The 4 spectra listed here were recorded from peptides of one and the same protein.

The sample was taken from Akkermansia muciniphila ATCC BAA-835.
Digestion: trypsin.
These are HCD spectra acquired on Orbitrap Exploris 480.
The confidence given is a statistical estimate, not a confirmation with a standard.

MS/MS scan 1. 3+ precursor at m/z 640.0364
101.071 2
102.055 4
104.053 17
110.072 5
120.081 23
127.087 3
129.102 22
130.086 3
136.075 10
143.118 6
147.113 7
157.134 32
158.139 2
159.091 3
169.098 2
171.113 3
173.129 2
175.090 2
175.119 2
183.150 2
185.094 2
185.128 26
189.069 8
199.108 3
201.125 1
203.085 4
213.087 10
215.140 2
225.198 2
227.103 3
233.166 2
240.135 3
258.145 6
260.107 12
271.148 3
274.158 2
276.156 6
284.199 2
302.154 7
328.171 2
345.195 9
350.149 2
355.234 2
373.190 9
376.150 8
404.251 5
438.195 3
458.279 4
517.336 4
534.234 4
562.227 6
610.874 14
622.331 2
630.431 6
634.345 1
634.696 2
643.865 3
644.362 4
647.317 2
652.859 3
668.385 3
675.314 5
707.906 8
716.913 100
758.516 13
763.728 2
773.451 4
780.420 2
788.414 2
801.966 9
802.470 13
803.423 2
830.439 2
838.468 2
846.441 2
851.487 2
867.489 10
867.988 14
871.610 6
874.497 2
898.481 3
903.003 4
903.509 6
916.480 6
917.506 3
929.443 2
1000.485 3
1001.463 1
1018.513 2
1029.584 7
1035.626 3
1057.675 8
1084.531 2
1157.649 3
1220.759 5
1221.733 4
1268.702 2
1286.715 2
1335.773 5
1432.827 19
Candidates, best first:
* LAMGIPDYWIKLLKEK [99%]
Peak assignments: y1+ at 147.113 | y2+ at 276.156 | y3+ at 404.251 | y4+ at 517.336 | y6+ at 758.516 | y7+ at 871.610 | y8+ at 1057.675 | y9+ at 1220.759 | y9++ at 610.874 | y10+ at 1335.773 | y10++ at 668.385 | y11+ at 1432.827 | y11++ at 716.913 | y12++ at 773.451 | y13++ at 801.966 | y14++ at 867.489 | y15++ at 903.003 | b2+ at 185.128 | b4+ at 373.190 | y1-H2O+ at 129.102 | y1-NH3+ at 130.086 | y2-H2O+ at 258.145 | y11-H2O++ at 707.906 | a2+ at 157.134 | a4+ at 345.195 | internal GI-CO at 143.118 | internal GI at 171.113 | internal AM-CO at 175.090 | internal PD-CO at 185.094 | internal MG at 189.069 | internal AM at 203.085 | internal PD at 213.087 | internal AMG at 260.107 | internal MGI at 302.154 | internal YW at 350.149 | internal PDY at 376.150 | internal PDYW at 562.227 | internal PDYWI at 675.314 | imm E at 102.055 | imm M at 104.053 | imm Y at 136.075 | imm W at 159.091 | a2+ isotope at 158.139 | y13++ isotope at 802.470 | y14++ isotope at 867.988 | y15++ isotope at 903.509

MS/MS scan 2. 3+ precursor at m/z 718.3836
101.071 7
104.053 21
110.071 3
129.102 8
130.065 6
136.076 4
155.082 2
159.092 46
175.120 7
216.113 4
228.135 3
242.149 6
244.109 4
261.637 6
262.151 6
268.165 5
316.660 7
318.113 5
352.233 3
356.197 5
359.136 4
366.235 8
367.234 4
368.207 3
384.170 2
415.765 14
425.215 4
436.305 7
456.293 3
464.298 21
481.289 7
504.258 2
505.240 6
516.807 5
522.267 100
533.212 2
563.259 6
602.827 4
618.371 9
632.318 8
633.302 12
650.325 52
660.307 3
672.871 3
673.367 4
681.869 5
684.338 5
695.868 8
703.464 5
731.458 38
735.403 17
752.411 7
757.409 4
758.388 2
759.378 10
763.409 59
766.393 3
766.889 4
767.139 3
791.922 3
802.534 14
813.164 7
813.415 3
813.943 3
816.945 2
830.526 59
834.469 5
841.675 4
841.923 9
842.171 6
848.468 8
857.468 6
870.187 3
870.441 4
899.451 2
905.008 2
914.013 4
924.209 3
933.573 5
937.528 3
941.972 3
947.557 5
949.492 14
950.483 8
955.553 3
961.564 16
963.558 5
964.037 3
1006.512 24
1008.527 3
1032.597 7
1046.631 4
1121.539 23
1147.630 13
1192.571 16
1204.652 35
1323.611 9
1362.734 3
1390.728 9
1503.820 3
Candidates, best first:
* RPPIPGLVMADGWLQPYSR [99%]
Peak assignments: y1+ at 175.120 | y2+ at 262.151 | y3+ at 425.215 | y4+ at 522.267 | y4++ at 261.637 | y5+ at 650.325 | y6+ at 763.409 | y7+ at 949.492 | y8+ at 1006.512 | y9+ at 1121.539 | y10+ at 1192.571 | y11+ at 1323.611 | y17++ at 950.483 | b4+ at 464.298 | b6+ at 618.371 | b7+ at 731.458 | b7++ at 366.235 | b8+ at 830.526 | b8++ at 415.765 | b9+ at 961.564 | b9++ at 481.289 | b10+ at 1032.597 | b10++ at 516.807 | b11+ at 1147.630 | b12+ at 1204.652 | b12++ at 602.827 | b13+ at 1390.728 | b13++ at 695.868 | b14+ at 1503.820 | b14++ at 752.411 | y4-H2O+ at 504.258 | y4-NH3+ at 505.240 | y5-H2O+ at 632.318 | y5-NH3+ at 633.302 | y5-H2O++ at 316.660 | y13-H2O++ at 759.378 | y17-NH3++ at 941.972 | a4+ at 436.305 | a7+ at 703.464 | a8+ at 802.534 | a9+ at 933.573 | a13+ at 1362.734 | internal PG at 155.082 | internal GW-CO at 216.113 | internal LQ at 242.149 | internal GW at 244.109 | internal IPG at 268.165 | internal MAD at 318.113 | internal DGW at 359.136 | internal PGLV at 367.234 | imm Q at 101.071 | imm M at 104.053 | imm Y at 136.076 | imm W at 159.092
Likely also present: YRQDPVPTKPLFAISIVLVPEFSKK, 4+, precursor 718.91. Ions: b4+ at 563.259 | b5+ at 660.307 | y6+ at 735.403 | y7+ at 834.469 | y8+ at 947.557 | y9+ at 1046.631

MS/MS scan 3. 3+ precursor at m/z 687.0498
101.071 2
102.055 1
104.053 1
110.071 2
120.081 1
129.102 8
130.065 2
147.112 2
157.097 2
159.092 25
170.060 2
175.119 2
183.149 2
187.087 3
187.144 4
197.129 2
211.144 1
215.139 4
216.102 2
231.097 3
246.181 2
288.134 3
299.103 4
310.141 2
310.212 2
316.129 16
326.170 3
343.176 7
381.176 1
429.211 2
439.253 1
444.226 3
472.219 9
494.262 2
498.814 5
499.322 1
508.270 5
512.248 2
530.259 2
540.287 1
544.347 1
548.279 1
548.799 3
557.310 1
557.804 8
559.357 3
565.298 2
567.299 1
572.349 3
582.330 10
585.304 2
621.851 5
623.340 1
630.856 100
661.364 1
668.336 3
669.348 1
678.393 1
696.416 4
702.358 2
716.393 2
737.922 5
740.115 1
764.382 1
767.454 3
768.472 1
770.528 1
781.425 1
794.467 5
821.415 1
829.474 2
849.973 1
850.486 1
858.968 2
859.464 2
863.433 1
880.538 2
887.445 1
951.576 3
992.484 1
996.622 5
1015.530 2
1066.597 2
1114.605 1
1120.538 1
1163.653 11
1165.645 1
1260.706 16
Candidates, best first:
* GVWEITLPPDALAHGQKVK [99%]
Peak assignments: y1+ at 147.112 | y2+ at 246.181 | y5+ at 559.357 | y6+ at 696.416 | y7+ at 767.454 | y8+ at 880.538 | y9+ at 951.576 | y10+ at 1066.597 | y11+ at 1163.653 | y11++ at 582.330 | y12+ at 1260.706 | y12++ at 630.856 | y14++ at 737.922 | y15++ at 794.467 | b2+ at 157.097 | b3+ at 343.176 | b4+ at 472.219 | b5+ at 585.304 | y12-H2O++ at 621.851 | y13-H2O++ at 678.393 | y16-H2O++ at 849.973 | b6-H2O+ at 668.336 | b7-H2O+ at 781.425 | a2+ at 129.102 | a4+ at 444.226 | a5+ at 557.310 | internal LP-CO at 183.149 | internal IT-CO at 187.144 | internal IT-H2O at 197.129 | internal LP at 211.144 | internal IT at 215.139 | internal WE-CO at 288.134 | internal PPD at 310.141 | internal WE at 316.129 | internal PPDA at 381.176 | internal WEI at 429.211 | internal PPDAL at 494.262 | internal WEIT at 530.259 | internal PPDALA at 565.298 | imm Q at 101.071 | imm E at 102.055 | imm H at 110.071 | imm W at 159.092
Likely also present: YFRPAEVEQLLGDPTKAK, 3+, precursor 688.04. Ions: y5+ at 544.347 | y7+ at 716.393 | y8+ at 829.474 | b8+ at 992.484 | b9+ at 1120.538

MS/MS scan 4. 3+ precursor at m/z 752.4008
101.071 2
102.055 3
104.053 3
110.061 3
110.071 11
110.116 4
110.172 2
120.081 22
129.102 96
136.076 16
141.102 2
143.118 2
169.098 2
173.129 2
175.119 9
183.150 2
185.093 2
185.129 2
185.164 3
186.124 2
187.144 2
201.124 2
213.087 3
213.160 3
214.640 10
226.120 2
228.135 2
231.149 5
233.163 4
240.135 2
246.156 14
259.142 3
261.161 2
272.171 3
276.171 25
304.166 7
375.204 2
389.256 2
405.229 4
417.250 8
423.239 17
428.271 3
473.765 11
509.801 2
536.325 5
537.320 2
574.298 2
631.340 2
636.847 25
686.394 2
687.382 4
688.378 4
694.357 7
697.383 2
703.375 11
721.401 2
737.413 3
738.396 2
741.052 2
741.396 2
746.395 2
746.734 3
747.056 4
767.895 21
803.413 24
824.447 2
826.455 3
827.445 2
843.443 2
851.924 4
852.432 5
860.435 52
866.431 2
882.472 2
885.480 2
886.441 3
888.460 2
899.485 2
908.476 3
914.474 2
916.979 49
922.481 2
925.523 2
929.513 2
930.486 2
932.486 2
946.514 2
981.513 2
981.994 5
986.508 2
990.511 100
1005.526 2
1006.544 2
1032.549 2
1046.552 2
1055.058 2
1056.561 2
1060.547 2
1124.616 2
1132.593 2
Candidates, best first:
* FKFLNAFDQAMVRLAQEAR [99%]
Peak assignments: y1+ at 175.119 | y2+ at 246.156 | y3+ at 375.204 | y5+ at 574.298 | y6+ at 687.382 | y11++ at 636.847 | y12++ at 694.357 | y13++ at 767.895 | y14++ at 803.413 | y15++ at 860.435 | y16++ at 916.979 | y17++ at 990.511 | y18+++ at 703.375 | b2+ at 276.171 | b3+ at 423.239 | b4+ at 536.325 | b6+ at 721.401 | b17++ at 1005.526 | y7-NH3+ at 826.455 | y8-NH3+ at 925.523 | y9-NH3+ at 1056.561 | y15-NH3++ at 851.924 | y17-H2O++ at 981.513 | y17-NH3++ at 981.994 | b2-NH3+ at 259.142 | b3-H2O+ at 405.229 | b16-NH3++ at 932.486 | p-H2O+++ at 746.395 | internal LA at 185.129 | internal LN at 228.135 | internal FL-CO at 233.163 | internal FL at 261.161 | internal KFL at 389.256 | imm Q at 101.071 | imm E at 102.055 | imm M at 104.053 | imm F at 120.081 | p-H2O+++ isotope at 746.734 | y15-NH3++ isotope at 852.432

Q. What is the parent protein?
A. 1,4-alpha-glucan branching enzyme (Amuc_1751, B2UML3).

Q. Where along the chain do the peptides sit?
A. RPPIPGLVMADGWLQPYSR (3-21), GVWEITLPPDALAHGQKVK (99-117), LAMGIPDYWIKLLKEK (409-424), FKFLNAFDQAMVRLAQEAR (550-568).

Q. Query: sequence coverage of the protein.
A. 11% of the sequence (73 out of 678 residues).